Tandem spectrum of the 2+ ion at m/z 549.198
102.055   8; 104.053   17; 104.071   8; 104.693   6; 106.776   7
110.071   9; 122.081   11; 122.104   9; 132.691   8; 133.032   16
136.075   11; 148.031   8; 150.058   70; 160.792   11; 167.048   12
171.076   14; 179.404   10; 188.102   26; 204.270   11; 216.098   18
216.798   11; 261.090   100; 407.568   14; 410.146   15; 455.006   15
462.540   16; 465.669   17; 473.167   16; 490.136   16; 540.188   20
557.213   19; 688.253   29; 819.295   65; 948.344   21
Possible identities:
1) NTM[+15.9949]GHMMEM [firm, 98%]
Modifications: oxidation on M3 | Calculated monoisotopic mass: 1096.3810 Da | Source protein: Cyclic AMP-responsive element-binding protein 5 (CREB5, Q02930) | Species: Homo sapiens | Precursor neutral mass: 1096.381 Da
Fragment ions: immonium E = 102.055, immonium M = 104.053, immonium H = 110.071, y1 = 150.058, a2 = 188.102, b2 = 216.098, y2-H2O = 261.090, y3 = 410.146, b8-H2O++ = 465.669, int M[+15.9949]GHM = 473.167, parent-H2O++ = 540.188, b5 = 557.213, b6 = 688.253, b7 = 819.295, b8 = 948.344

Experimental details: Taxonomy: Homo sapiens. Experimental condition: strain: CD4.221 HLA-C*03:03 transfectant; material: B cell line cells; treatment: HIV-1 NL4-3 infection; extract: HLA class I-bound peptides (W6/32 immunoprecipitation). The experiment did not involve protease digestion of the sample. Acquired on Orbitrap Fusion Lumos.